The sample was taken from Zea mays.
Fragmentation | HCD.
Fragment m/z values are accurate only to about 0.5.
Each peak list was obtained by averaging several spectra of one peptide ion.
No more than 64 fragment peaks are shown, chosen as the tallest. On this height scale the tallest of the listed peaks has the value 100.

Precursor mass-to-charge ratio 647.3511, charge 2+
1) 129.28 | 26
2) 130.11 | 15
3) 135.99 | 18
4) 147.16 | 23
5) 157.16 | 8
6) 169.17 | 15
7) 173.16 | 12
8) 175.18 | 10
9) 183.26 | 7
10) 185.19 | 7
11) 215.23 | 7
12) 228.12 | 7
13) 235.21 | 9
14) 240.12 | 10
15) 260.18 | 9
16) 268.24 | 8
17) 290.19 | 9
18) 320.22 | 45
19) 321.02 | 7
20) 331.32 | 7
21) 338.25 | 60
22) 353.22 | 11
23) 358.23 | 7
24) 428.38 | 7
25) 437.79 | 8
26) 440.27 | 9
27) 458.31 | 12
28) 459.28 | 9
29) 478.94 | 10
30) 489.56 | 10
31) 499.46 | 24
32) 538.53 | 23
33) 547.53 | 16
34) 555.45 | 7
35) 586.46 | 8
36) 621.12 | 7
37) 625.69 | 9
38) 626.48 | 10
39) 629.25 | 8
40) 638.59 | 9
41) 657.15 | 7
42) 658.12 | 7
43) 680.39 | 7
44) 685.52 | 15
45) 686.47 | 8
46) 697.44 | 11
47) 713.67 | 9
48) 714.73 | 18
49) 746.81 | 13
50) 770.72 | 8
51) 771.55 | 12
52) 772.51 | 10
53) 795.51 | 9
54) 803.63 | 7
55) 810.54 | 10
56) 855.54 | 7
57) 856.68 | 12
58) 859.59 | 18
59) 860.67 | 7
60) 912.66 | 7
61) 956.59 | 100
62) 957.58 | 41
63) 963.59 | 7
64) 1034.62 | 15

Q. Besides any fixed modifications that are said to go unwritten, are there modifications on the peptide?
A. Negative.

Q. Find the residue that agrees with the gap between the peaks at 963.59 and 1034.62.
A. Difference 71.03, in line with alanine (A) (residue mass 71.04).

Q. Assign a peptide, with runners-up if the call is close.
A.
#1 SLHPSWSPAAIK, probability 0.99

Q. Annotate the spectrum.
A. y9 at 956.59; b3 at 338.25; b3-H2O at 320.22; y9 13C at 957.58; y1-H2O at 129.28; y5 at 499.46; y1 at 147.16; y8 at 859.59; y10 2+ at 547.53; b10 at 1034.62; a2 at 173.16; y9 2+ at 478.94; y7 at 772.51; b7 at 795.51; y2 at 260.18; prec-H2O 2+ at 638.59; y6 at 586.46; b9 at 963.59; y8 13C at 860.67; a6 at 680.39; b2-H2O at 183.26; y3 at 331.32